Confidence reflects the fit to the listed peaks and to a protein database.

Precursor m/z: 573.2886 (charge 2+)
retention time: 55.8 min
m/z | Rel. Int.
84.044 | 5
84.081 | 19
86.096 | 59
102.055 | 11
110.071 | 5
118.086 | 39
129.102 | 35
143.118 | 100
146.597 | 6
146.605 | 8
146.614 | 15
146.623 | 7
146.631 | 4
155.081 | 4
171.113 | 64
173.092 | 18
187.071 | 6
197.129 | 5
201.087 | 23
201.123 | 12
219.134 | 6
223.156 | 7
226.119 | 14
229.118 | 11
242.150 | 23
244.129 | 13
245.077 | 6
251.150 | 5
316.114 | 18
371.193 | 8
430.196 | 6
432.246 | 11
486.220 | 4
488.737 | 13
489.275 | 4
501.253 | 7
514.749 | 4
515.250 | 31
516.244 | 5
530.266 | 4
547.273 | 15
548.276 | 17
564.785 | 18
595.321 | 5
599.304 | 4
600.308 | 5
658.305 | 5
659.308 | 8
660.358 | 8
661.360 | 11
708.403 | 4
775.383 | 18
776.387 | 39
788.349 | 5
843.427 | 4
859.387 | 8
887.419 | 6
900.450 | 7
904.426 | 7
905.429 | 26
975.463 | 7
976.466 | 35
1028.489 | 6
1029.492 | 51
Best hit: GLAEDIDKGEV
Match probability: 0.99
Alternative assignments: nothing close
Calculated mass: 1144.5612 Da
Mass error: +1.3 ppm
Intensity explained: 53%
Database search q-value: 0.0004
Source protein: Elongation factor 2 (EEF2, P13639)
Residues the ladder does not order: G1-L2, K8-E10
Fragment assignments:
84.044 immonium E-H2O
84.081 immonium K-NH3
86.096 immonium L/I
102.055 immonium E
118.086 y(1)
143.118 a(2)
171.113 b(2)
173.092 int AE-CO
187.071 int GE
201.087 int AE
229.118 y(2)-H2O
242.150 b(3)
244.129 int DK
245.077 int ED
316.114 int AED
371.193 b(4)
430.196 int DKGE
432.246 y(4)
486.220 b(5)
514.749 b(10)++
547.273 y(5)
599.304 b(6)
660.358 y(6)
775.383 y(7)
904.426 y(8)
975.463 y(9)
1028.489 b(10)

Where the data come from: The sample derives from Homo sapiens. Experimental condition: run type: fraction series; strain: SK-N-MC expressing HLA-A*02:01; material: cells; health: Ewing sarcoma; treatment: interferon gamma; dose: 100 IU/mL; time: 24 h; extract: HLA class I peptides (bb7.2 immunoprecipitation); fraction: 8. Proteolytic digestion was not part of the sample preparation. Instrument: Orbitrap Fusion; fragmentation: HCD.